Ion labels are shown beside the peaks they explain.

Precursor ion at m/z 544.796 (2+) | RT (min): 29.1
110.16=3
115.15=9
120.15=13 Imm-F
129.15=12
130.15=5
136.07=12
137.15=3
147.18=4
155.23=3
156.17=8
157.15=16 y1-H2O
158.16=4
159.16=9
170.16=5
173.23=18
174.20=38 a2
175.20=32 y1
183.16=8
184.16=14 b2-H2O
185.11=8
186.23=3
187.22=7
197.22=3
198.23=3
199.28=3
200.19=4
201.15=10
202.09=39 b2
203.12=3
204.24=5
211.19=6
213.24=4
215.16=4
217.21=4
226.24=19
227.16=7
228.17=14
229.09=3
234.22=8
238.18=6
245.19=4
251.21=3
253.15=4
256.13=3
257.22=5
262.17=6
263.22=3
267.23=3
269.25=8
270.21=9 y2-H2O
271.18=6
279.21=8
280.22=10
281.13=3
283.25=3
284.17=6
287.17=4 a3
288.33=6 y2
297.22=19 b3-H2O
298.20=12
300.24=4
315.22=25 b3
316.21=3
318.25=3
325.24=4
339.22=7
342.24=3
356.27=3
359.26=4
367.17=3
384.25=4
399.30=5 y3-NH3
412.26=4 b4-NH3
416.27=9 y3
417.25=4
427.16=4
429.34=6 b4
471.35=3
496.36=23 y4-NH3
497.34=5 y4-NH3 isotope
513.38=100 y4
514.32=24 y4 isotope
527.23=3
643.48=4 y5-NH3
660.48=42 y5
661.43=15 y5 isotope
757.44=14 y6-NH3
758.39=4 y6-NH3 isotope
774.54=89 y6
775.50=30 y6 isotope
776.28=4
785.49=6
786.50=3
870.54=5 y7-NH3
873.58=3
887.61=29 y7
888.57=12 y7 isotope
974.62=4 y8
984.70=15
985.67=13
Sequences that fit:
* NSLNFPQIR: very strong
Calculated mass: 1087.5774 Da | Intensity explained: 61% | Bonds covered: 8 of 8 | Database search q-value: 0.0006 | Source protein: Hexamerin 70b (Hex70b, Q6J4Q1) | Protein positions: 246-254

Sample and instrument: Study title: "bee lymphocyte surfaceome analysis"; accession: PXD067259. The biological source of the sample is Apis mellifera. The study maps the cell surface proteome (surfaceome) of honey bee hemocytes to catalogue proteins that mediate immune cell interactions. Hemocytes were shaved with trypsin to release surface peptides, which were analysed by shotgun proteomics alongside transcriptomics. The protein sample was treated with trypsin for digestion. The instrument in this experiment was Orbitrap Exploris 240; ions were fragmented by HCD. Fragment tolerance: 0.5 m/z.